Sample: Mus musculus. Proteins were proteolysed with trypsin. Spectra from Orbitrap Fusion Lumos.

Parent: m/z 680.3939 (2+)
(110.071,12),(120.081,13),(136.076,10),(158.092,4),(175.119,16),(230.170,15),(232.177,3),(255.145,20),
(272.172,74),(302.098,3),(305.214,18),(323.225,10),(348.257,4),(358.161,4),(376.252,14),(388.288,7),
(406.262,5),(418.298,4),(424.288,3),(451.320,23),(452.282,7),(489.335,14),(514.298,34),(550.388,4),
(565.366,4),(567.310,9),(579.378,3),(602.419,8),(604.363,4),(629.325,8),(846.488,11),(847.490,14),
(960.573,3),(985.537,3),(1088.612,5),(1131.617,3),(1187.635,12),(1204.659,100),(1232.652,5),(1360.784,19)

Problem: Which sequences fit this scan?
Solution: [TMTpro]-AIIEDLEPR
Assignment confidence: 99%

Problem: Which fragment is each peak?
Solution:
158.092 y1-17
175.119 y1
255.145 y2-17
272.172 y2
305.214 tag ion
348.257 a1
358.161 internal IED
376.252 b1
489.335 b2
514.298 y4
602.419 b3
629.325 y5
846.488 b5
1088.612 b7

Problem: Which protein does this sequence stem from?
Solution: Protein Hook homolog 3 (Hook3, Q8BUK6), residues 567 to 575.

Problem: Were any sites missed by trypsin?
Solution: No site was missed.